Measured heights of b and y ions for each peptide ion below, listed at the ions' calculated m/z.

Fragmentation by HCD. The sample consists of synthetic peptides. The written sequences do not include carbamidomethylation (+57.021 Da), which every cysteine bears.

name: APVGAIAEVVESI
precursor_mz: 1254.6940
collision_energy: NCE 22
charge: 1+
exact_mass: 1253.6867
Mz: [509.308,580.345,709.388,808.456,907.525,1036.567,1123.599]
RelativeIntensity: [174,185,403,999,879,917,393]
ann: ["b6","b7","b8","b9","b10","b11","b12"]

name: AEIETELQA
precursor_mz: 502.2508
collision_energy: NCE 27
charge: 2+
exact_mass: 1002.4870
Mz: [201.087,218.114,314.171,443.214,544.261,673.304,786.388]
RelativeIntensity: [999,220,960,149,210,581,243]
ann: ["b2","y2","b3","b4","b5","b6","b7"]

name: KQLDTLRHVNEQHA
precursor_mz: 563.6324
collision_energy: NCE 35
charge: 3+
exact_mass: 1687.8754
Mz: [227.114,257.161,355.172,370.245,428.256,484.215,485.272,495.747,552.289,598.258,602.813,660.326,667.862,697.326,716.868,731.892,780.898,834.385,990.486]
RelativeIntensity: [704,83,94,53,33,32,91,30,280,131,262,258,354,67,999,562,814,44,38]
ann: ["y2","b2","y3","b3","b7^2","y4","b4","y8^2","y9^2","y5","y10^2","y11^2","b11^2","y6","y12^2","b12^2","y13^2","y7","y8"]

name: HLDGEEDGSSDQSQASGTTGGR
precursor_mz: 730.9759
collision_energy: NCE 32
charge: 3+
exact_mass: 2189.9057
Mz: [232.140,251.150,289.162,366.177,390.210,398.659,470.686,491.257,514.202,548.279,552.241,571.715,635.311,679.261,681.284,706.348,778.808,796.311,834.406,853.332,921.438,940.364,1027.396,1049.497,1142.423,1164.524,1270.482,1357.514]
RelativeIntensity: [34,173,120,40,163,36,55,96,28,487,185,39,999,167,180,907,72,252,322,240,404,286,130,54,239,32,156,48]
ann: ["y2","b2","y3","b3","y4","b7^2","b9^2","y5","b10^2","y6","b5","b11^2","y7","b13^2","b6","y8","b15^2","b7","y9","b8","y10","b9","b10","y11","b11","y12","b12","b13"]

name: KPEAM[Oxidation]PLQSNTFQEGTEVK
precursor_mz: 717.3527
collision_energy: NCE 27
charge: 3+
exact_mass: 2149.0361
Mz: [147.113,226.155,246.181,287.139,335.665,355.198,375.224,392.207,395.701,426.235,456.236,469.235,476.271,499.752,519.759,533.293,556.774,573.270,576.780,607.298,620.296,662.336,680.832,684.326,744.861,783.407,789.394,790.394,809.383,911.466,937.463,998.498,1002.473,1038.510,1112.541,1152.553,1213.588,1239.585,1360.657,1367.644]
RelativeIntensity: [166,89,150,254,188,48,68,226,69,100,344,186,78,149,50,344,73,999,42,538,35,464,71,75,50,408,129,713,55,332,784,137,36,398,149,226,79,389,49,191]
ann: ["y1","b2","y2","b5^2","b6^2","b3","y3","b7^2","y7^2","b4","b8^2","y8^2","y4","b9^2","y9^2","y5","b10^2","b5","y10^2","b11^2","y11^2","y6","b12^2","y12^2","b13^2","b7","y14^2","y7","b14^2","b8","y8","b9","b18^2","y9","b10","y10","b11","y11","b12","y12"]

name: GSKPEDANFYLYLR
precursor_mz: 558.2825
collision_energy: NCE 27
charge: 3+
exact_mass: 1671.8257
Mz: [137.081,145.061,175.119,226.137,273.156,282.679,288.203,307.643,343.161,364.211,400.183,437.745,451.266,473.717,499.251,555.249,564.350,614.278,685.315,693.322,700.846,727.414,764.893,799.358,874.482,988.525,1109.490]
RelativeIntensity: [26,18,84,8,20,41,123,13,13,45,34,27,597,41,20,7,999,74,101,6,9,579,8,297,130,26,38]
ann: ["b3^2","b2","y1","y3^2","b3","y4^2","y2","b6^2","b7^2","y5^2","b8^2","y6^2","y3","b9^2","b5","b10^2","y4","b6","b7","b12^2","y11^2","y5","y12^2","b8","y6","y7","b10"]

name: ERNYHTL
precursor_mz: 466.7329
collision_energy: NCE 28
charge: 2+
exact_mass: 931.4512
Mz: [132.102,233.150,286.151,350.662,400.194,401.186,402.212,563.257,700.316,801.364]
RelativeIntensity: [101,433,44,840,98,999,60,519,670,42]
ann: ["y1","y2","b2","b5^2","b3","b6^2","y6^2","b4","b5","b6"]

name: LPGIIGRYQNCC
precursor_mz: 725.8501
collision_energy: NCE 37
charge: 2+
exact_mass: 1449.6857
Mz: [179.048,211.144,268.166,339.079,381.250,453.122,494.334,581.181,669.308,707.456,744.244,900.345,957.367,998.578,1070.451,1112.621,1183.535,1240.556,1337.609]
RelativeIntensity: [235,160,999,252,166,84,7,22,64,41,11,55,755,36,849,50,149,750,174]
ann: ["y1","b2","b3","y2","b4","y3","b5","y4","y11^2","b7","y5","y6","y7","b9","y8","b10","y9","y10","y11"]

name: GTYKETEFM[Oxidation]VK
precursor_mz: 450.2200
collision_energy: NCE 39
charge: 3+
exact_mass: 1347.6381
Mz: [147.113,159.076,246.181,270.646,393.217,450.235,514.260,540.285,579.277,669.328,680.325,770.375,899.418]
RelativeIntensity: [999,664,820,49,754,55,119,930,189,272,98,351,355]
ann: ["y1","b2","y2","y4^2","y3","b4","y8^2","y4","b5","y5","b6","y6","y7"]

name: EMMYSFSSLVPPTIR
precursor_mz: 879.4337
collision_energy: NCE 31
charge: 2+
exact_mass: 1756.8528
Mz: [175.119,261.090,288.203,392.131,486.303,555.194,583.356,682.425,789.295,795.509,882.541,969.573,1116.641,1203.673,1366.737,1497.777]
RelativeIntensity: [43,153,22,78,40,8,999,187,8,72,133,227,132,207,79,10]
ann: ["y1","b2","y2","b3","y4","b4","y5","y6","b6","y7","y8","y9","y10","y11","y12","y13"]

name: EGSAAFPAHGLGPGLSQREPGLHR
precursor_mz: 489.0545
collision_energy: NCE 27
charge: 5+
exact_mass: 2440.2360
Mz: [156.593,175.119,187.071,274.103,290.172,312.178,331.518,345.140,360.528,398.223,416.178,432.744,449.581,468.588,482.283,496.773,525.290,540.289,548.265,563.246,570.976,579.336,594.655,596.831,625.342,627.006,673.868,676.029,699.708,702.379,708.379,723.387,758.921,787.432,855.961,891.480,940.006]
RelativeIntensity: [9,53,38,21,98,38,8,6,69,30,17,20,302,123,28,94,21,490,9,5,239,38,74,92,259,999,89,137,63,132,6,14,21,99,17,9,9]
ann: ["y2^2","y1","b2","b3","y5^2","y2","y8^3","b4","y9^3","y10^3","b5","y7^2","y12^3","y13^3","y4","y8^2","y15^3","y9^2","b12^2","b6","y16^3","y5","y17^3","y10^2","y11^2","y18^3","y12^2","y19^3","y20^3","y13^2","y6","y21^3","y14^2","y15^2","y16^2","y17^2","y18^2"]